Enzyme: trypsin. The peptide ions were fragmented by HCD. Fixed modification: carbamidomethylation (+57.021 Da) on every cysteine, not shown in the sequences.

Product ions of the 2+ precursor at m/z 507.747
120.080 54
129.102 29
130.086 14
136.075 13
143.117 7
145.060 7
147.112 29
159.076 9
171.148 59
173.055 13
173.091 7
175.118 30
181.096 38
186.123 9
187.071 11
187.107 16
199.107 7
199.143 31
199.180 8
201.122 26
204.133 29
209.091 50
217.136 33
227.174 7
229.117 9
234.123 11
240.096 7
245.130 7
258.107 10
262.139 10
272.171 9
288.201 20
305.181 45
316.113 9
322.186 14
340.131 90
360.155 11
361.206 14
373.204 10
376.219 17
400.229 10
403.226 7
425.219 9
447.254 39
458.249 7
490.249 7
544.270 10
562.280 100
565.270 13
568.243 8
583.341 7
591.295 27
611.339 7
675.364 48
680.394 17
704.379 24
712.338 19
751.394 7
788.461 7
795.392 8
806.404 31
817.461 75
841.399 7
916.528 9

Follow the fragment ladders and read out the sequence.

The precursor ion (m/z 507.747, charge 2+) has a neutral mass of 1013.479 Da.

y-ion series, C-terminus onward, starting at 19.018 (water plus a proton):
y1 147.112: +128.094 = K
y2 204.133: +57.021 = G
y3 305.181: +101.048 = T
y4 376.219: +71.038 = A
y5 447.254: +71.035 = A
y6 562.280: +115.026 = D
y7 675.364: +113.084 = L/I
y8 806.404: +131.040 = M
Step from the last y ion to MH+: 208.08 = a gap that may be A + H (this step gives no order)

Reading the b ions from the N-terminus, with a proton (1.007) as the start:
b2 209.091: +208.084 = a gap that may be A + H (this step gives no order)
b3 340.131: +131.040 = M
b5 568.243: +228.112 = a gap that may be D + L/I, or E + V, or M + P (this step gives no order)

Sequence with mass gaps: <208.084>MLDAATGK. L stands for leucine or isoleucine, which have the same mass.

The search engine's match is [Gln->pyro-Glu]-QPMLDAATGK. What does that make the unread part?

[Gln->pyro-Glu]-QP accounts for the 208.084 gap (calc. 208.085).
The peptide's calculated mass is 1013.485 Da.

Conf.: 99%
Fragment matches: 129.10 (y1-18) | 130.09 (y1-17) | 147.11 (y1) | 159.08 (internal TG) | 173.09 (internal AT) | 181.10 (a2) | 186.12 (y2-18) | 187.07 (internal DA) | 187.11 (y2-17) | 201.12 (internal LD-28) | 204.13 (y2) | 209.09 (b2) | 217.14 (internal ML-28) | 229.12 (internal LD) | 245.13 (internal ML) | 258.11 (internal DAA) | 305.18 (y3) | 340.13 (b3) | 360.16 (internal MLD) | 376.22 (y4) | 447.25 (y5) | 544.27 (y6-18) | 562.28 (y6) | 568.24 (b5) | 675.36 (y7) | 806.40 (y8)